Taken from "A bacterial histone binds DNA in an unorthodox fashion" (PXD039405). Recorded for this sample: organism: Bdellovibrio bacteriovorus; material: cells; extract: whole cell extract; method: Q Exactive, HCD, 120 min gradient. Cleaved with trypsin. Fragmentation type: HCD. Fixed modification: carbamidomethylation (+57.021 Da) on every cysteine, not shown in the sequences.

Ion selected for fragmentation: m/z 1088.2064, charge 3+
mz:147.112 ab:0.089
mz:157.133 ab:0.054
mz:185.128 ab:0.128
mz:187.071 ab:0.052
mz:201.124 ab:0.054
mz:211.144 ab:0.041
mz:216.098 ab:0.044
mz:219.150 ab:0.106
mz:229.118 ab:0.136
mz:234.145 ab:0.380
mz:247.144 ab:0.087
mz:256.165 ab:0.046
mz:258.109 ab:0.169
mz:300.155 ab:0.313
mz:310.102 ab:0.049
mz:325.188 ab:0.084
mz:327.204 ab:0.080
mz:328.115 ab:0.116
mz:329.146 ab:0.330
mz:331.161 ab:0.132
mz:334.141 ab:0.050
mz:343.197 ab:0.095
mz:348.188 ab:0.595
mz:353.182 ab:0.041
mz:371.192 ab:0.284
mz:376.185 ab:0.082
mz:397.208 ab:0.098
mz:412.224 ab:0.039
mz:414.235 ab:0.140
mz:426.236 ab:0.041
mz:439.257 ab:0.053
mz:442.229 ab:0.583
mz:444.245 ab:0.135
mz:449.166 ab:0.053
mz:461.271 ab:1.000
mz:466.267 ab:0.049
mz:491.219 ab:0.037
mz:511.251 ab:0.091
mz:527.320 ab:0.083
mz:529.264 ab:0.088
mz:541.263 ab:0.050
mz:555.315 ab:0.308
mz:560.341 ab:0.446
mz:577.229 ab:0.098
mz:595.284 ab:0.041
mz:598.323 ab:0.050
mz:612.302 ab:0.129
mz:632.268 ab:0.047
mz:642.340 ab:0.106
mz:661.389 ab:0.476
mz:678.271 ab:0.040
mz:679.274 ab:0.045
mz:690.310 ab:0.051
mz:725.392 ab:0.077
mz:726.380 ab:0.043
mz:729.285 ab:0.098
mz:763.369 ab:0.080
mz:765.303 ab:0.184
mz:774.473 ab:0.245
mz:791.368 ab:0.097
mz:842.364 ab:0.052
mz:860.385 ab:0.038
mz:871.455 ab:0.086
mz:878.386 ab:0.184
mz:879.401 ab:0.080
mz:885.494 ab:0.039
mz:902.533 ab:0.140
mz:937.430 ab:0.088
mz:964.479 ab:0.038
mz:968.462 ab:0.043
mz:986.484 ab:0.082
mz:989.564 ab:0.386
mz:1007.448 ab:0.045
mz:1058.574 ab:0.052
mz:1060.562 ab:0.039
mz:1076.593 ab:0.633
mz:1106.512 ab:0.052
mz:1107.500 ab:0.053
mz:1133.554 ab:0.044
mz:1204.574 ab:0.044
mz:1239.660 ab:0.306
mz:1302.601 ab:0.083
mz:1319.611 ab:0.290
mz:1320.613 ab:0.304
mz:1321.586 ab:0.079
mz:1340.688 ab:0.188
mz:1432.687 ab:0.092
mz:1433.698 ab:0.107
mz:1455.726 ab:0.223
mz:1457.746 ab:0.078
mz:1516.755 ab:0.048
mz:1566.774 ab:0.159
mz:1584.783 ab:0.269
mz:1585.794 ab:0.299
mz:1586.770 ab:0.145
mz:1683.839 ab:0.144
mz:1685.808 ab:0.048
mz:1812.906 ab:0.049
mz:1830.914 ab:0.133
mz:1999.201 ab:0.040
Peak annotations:
147.112  y1 +K
234.145  y2 +S
348.188  y3 +N
461.271  y4 +L
560.341  y5 +V
661.389  y6 +T
774.473  y7 +L
902.533  y8 +Q
989.564  y9 +S
1076.593  y10 +S
1239.660  y11 +Y
1455.726  y13 +DT
1584.783  y14 +E
1683.839  y15 +V
1830.914  y16 +F
185.128  b2 +AL
300.155  b3 +D
371.192  b4 +A
442.229  b5 +A
555.315  b6 +L
642.340  b7 +S
871.455  b10 +TGA
986.484  b11 +D
1133.554  b12 +F
1204.574  b13 +A
1319.611  b14 +D
1432.687  b15 +I
331.161  y3-NH3
444.245  y4-NH3
885.494  y8-NH3
1058.574  y10-H2O
1566.774  y14-H2O
1812.906  y16-H2O
353.182  b4-H2O
725.392  b8-H2O
968.462  b11-H2O
157.133  a2
343.197  a4
414.235  a5
527.320  a6
187.071  internal DA
201.124  internal LS
216.098  internal SQ
219.150  internal FV-CO
229.118  internal LD
247.144  internal FV
256.165  internal AAL
258.109  internal DAA
327.204  internal VLN
334.141  internal ADF
376.185  internal DIF
449.166  internal DFAD
1320.613  b14 iso1
1433.698  b15 iso1
1585.794  y14 iso1
Call: ALDAALSTGADFADIFVEDTYSSQLTVLNSK
Chance of being right: 0.99
Modifications: none
Formula: C144H224N34O52
Mass error: +1.4 ppm
Share of listed intensity explained: 75%
Bond coverage: 26 of 30
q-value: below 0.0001
Source protein: Zn-dependent protease (B9G79_13770, A0A1Z3NAS2)
Location: 11-41
Protein's organism: Bdellovibrio bacteriovorus